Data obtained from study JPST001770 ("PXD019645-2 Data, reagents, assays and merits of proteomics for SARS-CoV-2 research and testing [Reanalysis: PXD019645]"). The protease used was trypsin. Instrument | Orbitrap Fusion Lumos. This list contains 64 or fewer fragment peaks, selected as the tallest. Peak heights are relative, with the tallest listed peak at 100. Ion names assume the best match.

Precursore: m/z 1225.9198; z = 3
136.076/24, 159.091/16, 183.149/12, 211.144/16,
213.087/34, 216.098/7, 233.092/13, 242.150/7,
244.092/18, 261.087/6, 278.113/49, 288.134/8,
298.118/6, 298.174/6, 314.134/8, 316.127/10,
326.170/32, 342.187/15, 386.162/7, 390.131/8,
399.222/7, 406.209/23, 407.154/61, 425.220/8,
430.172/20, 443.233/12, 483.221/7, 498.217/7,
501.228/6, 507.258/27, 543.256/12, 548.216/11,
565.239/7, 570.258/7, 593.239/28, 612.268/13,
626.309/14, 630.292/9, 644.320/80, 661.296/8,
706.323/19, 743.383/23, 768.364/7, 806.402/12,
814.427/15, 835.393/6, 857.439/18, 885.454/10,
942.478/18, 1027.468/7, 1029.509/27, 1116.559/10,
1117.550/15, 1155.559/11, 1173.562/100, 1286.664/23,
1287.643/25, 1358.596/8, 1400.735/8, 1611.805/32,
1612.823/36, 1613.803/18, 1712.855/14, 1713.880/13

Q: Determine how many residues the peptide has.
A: Length: 34 residues.

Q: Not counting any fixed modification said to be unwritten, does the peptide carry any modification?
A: Yes; carbamidomethylation on C32.

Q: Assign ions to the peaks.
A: 136.076: imm Y, 159.091: imm W, 183.149: internal PL-28, 211.144: internal PL, 213.087: internal PD, 216.098: internal SQ, 233.092: internal MT, 242.150: internal LQ, 244.092: internal NE, 261.087: b_2-17, 278.113: b_2, 288.134: internal EW-28, 298.118: internal EW-18, 314.134: internal TPD, 316.127: internal EW, 326.170: internal PDI, 386.162: internal SSNP, 390.131: b_3-17, 399.222: internal DILG, 406.209: y_3, 407.154: b_3, 430.172: internal NEW, 443.233: y_8(2+), 507.258: y_4, 543.256: internal NEWL, 565.239: a_4, 593.239: b_4, 626.309: y_5-18, 644.320: y_5, 706.323: b_5, 743.383: y_6, 806.402: y_16(2+), 814.427: y_7, 885.454: y_8, 942.478: y_9, 1029.509: y_10, 1155.559: y_12-18, 1173.562: y_12, 1611.805: y_16, 1712.855: y_17

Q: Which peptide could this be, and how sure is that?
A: {"YNEWLQDGSQLSSNPLMTPDILGSSGAAVHTC(+57.02)VK": "99%"}